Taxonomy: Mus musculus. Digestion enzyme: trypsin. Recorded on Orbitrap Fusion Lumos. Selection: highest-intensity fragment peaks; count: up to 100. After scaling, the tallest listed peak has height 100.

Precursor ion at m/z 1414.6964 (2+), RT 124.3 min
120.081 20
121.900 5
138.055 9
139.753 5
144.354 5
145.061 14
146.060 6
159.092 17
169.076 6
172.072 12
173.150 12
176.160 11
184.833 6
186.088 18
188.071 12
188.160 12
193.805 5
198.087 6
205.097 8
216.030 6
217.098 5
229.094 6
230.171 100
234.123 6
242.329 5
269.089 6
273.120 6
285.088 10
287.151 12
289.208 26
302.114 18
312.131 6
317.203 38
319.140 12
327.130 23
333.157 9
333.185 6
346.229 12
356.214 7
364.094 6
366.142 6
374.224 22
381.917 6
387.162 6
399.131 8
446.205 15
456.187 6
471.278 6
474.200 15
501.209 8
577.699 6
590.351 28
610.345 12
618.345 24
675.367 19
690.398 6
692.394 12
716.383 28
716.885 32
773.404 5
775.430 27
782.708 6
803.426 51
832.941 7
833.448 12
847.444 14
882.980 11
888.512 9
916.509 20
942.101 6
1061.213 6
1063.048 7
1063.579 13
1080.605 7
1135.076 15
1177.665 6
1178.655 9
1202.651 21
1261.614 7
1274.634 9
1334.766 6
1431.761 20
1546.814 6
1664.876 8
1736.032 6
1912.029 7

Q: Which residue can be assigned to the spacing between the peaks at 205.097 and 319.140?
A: Measured gap 114.043 versus residue mass 114.043: a match to asparagine (N).

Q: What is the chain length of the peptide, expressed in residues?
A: The peptide has 24 residues.

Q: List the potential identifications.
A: (+229.16)-SGPFGQIFRPDNFVFGQSGAGNNW - confident, 99%

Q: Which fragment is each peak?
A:
immonium F: 120.081
immonium W: 159.092
GAG internal: 186.088
y1: 205.097
cleaved tag: 230.171
GQS internal: 273.120
a1: 289.208
y2-17: 302.114
b1: 317.203
y2: 319.140
PDN internal: 327.130
FGQ internal: 333.157
a2: 346.229
b2-18: 356.214
b2: 374.224
b3: 471.278
PDNF internal: 474.200
a4: 590.351
b4: 618.345
b5: 675.367
b12^2: 773.404
a6: 775.430
b6: 803.426
a7: 888.512
b7: 916.509
b8: 1063.579
b9-17: 1202.651
b11: 1431.761

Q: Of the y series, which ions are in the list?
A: y1 and y2.

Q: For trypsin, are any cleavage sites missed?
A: No missed cleavages.